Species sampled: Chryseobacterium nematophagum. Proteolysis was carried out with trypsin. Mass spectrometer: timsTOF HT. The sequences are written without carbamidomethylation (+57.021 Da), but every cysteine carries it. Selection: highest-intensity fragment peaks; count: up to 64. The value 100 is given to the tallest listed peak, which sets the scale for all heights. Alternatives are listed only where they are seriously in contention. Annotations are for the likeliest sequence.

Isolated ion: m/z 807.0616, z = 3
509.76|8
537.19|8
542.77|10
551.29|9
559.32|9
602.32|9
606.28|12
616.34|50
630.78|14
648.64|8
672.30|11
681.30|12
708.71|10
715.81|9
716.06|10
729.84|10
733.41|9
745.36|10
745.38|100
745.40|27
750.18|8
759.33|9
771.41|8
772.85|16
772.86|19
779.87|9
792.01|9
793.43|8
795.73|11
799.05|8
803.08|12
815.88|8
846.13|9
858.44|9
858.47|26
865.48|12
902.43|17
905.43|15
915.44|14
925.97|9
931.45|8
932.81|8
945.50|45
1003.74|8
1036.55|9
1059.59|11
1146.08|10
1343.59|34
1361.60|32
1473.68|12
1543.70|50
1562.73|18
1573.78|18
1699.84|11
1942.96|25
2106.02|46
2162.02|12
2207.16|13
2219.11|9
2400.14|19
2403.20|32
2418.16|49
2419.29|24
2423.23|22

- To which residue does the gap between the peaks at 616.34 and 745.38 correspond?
  Gap of 129.04 observed, consistent with residue mass 129.04 for glutamate (E).

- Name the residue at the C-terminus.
  It is arginine (R).

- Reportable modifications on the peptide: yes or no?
  Yes, the peptide has oxidation on M10.

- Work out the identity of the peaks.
  745.38 -> y7 | 1543.70 -> b14-H2O | 616.34 -> y6 | 2106.02 -> y19 | 945.50 -> y9 | 1343.59 -> b12-H2O | 1361.60 -> b12 | 858.47 -> y8 | 1942.96 -> y18 | 902.43 -> b16++ | 905.43 -> b8 | 630.78 -> b11++ | 915.44 -> y17++ | 681.30 -> b12++ | 672.30 -> b12-H2O++ | 2219.11 -> y20 | 559.32 -> y5

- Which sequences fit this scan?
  {"EAIYLEEGHM[+15.9949]ATISLEGGVDIR": "firm"}

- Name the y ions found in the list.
  y5, y6, y7, y8, y9, y17, y18, y19 and y20.

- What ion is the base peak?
  m/z 745.38 is due to y7, that is, the last 7 residues (EGGVDIR), charge 1+.

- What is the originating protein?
  Glutamine--fructose-6-phosphate aminotransferase [isomerizing] (glmS, A0A3M7L8C3), residues 207 to 228.